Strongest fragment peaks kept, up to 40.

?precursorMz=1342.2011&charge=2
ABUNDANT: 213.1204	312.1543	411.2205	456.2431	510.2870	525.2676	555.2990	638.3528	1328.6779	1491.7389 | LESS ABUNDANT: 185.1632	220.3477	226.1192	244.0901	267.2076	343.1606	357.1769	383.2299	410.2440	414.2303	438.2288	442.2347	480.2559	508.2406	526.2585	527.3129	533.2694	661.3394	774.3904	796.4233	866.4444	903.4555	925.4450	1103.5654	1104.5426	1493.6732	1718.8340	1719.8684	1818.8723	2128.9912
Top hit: VLAGDVPDVVNIYPQSIELQEWAK (0.90)
PTMs: none
Calculated monoisotopic mass: 2682.3905 Da
Mass error: -1.1 ppm
Intensity explained: 49%
Bonds covered: 6 of 23
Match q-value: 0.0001
Protein: Sugar ABC transporter, sugar-binding protein (rafE, A0A0H2URJ7)
Residues: 81-104
Neutral mass: 2682.388 Da
Stretches of unproven order: V1-D5, V6-I12, P14-Q15, S16-I17, E18-Q20, E21-K24
Peak labels:
* 185.1632 = a2
* 244.0901 = internal-AGD
* 312.1543 = internal-DVP
* 343.1606 = internal-AGDV
* 357.1769 = internal-LAGD
* 411.2205 = internal-VPDV
* 438.2288 = b5-H2O
* 456.2431 = b5
* 525.2676 = internal-PDVVN
* 533.2694 = y4
* 903.4555 = y7
* 1103.5654 = y9
* 1328.6779 = y11
* 1491.7389 = y12

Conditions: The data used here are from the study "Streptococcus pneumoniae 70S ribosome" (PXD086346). Organism: Streptococcus pneumoniae TIGR4. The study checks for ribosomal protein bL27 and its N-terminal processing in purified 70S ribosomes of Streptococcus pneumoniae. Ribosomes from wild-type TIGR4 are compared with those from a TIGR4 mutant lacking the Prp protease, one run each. Sample details: strain: TIGR4; material: purified 70S ribosome; genotype: wild type; extract: in-gel trypsin digest, three gel slices. Digestion: trypsin. Mass spectrometer used: Q Exactive HF.